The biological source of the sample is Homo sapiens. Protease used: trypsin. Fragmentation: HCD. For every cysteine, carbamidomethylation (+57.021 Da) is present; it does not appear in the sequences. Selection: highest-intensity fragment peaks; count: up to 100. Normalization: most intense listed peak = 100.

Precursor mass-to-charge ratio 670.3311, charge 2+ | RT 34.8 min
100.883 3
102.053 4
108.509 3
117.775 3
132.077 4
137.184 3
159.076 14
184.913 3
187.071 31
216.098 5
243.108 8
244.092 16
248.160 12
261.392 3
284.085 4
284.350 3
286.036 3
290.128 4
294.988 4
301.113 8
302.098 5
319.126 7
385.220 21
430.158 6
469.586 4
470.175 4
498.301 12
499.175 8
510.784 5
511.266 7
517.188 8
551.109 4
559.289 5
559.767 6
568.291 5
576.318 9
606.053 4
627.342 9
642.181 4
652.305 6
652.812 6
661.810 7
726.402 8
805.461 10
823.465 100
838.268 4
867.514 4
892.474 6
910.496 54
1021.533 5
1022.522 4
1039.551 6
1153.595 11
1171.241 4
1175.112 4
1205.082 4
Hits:
  GENQ[+0.9840]SPVELHTK [likely, 80%]
  GEN[+0.9840]QSPVELHTK [unlikely, 15%]
The doubt is over which residue is modified.
From protein: Carbonic anhydrase 3 (CA3, P07451)
Position in protein: 25-36
Protein's organism: Homo sapiens
Matched peaks (best match): 823.465 (y7), 910.496 (y8), 187.071 (b2), 385.220 (y3), 244.092 (int. EN), 159.076 (a2), 498.301 (y4), 248.160 (y2), 1153.595 (y10), 805.461 (y7-H2O), 627.342 (y5), 726.402 (y6), 517.188 (b5), 301.113 (b3), 499.175 (b5-H2O), 511.266 (y9-H2O++), 661.810 (precursor-NH3++), 1039.551 (y9), 430.158 (b4), 892.474 (y8-H2O), 1021.533 (y9-H2O), 216.098 (int. EN-CO), 568.291 (y10-H2O++), 284.085 (b3-NH3), 1022.522 (y9-NH3), 102.053 (immonium E)